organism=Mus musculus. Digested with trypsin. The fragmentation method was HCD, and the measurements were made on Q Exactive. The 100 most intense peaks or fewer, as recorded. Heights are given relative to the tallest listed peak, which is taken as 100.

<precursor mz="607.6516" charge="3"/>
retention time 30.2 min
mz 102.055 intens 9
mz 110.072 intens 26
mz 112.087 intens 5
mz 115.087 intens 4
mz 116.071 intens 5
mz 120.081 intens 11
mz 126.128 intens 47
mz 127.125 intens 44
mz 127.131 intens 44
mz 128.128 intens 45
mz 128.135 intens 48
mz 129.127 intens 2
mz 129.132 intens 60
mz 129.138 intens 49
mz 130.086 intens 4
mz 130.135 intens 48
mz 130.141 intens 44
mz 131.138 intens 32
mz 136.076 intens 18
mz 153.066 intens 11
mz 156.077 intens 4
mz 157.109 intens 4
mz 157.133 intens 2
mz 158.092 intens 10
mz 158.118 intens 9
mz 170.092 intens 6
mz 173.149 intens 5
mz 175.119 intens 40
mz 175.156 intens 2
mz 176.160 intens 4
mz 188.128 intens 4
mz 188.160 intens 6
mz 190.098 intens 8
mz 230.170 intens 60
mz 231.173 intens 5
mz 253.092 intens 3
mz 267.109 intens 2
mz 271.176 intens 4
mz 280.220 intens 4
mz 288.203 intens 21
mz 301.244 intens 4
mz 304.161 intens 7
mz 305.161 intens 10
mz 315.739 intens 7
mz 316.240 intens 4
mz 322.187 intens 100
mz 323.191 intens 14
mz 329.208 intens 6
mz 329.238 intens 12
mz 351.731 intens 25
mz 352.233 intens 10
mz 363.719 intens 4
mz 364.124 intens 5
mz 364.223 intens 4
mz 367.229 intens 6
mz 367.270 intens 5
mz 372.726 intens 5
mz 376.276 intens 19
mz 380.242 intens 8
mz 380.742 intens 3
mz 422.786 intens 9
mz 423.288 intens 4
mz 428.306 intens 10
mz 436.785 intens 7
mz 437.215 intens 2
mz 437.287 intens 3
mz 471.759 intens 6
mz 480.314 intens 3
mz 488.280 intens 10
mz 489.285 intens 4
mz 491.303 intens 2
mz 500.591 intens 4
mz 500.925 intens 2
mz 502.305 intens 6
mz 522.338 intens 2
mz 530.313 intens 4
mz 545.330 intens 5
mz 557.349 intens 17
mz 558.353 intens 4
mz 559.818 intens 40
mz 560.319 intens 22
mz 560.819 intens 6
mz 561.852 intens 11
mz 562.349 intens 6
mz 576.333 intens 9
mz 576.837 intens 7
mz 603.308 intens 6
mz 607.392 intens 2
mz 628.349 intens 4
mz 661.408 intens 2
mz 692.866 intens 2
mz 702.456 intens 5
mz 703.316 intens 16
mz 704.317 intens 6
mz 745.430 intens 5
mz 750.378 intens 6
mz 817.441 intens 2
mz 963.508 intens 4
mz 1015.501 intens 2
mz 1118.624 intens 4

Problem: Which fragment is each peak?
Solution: 175.119 y1 +R; 322.187 y2 +F; 437.215 y3 +D; 703.316 y5 +HE; 702.456 b2 +[TMT6plex]-K[TMT6plex]N[Deamidated]; 351.731 b2++; 380.242 b3++ +G; 436.785 b4++ +L; 502.305 b5++ +M; 1118.624 b6 +D; 559.818 b6++; 628.349 b7++ +H; 692.866 b8++ +E; 750.378 b9++ +D; 157.109 y1-H2O; 158.092 y1-NH3; 305.161 y2-NH3; 253.092 internal DH; 267.109 internal HE; 102.055 Imm-E; 110.072 Imm-H; 112.087 Imm-R-NH3; 120.081 Imm-F; 230.170 tag ion; 126.128 reporter; 127.125 reporter; 127.131 reporter; 128.128 reporter; 128.135 reporter; 129.127 reporter; 129.132 reporter; 129.138 reporter; 130.135 reporter; 130.141 reporter; 131.138 reporter; 231.173 tag ion isotope; 323.191 y2 isotope; 352.233 b2++ isotope; 380.742 b3++ isotope; 437.287 b4++ isotope; 560.319 b6++ isotope; 560.819 b6++ 2nd isotope; 704.317 y5 isotope

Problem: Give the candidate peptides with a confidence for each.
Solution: [TMT6plex]-K[TMT6plex]N[Deamidated]GLMDHEDFR (99%)

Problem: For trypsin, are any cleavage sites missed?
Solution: Cleavage did not occur after K1; the total is 1.

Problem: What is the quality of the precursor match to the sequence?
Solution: Against the calculated m/z of 607.6504, the error is +2.0 ppm.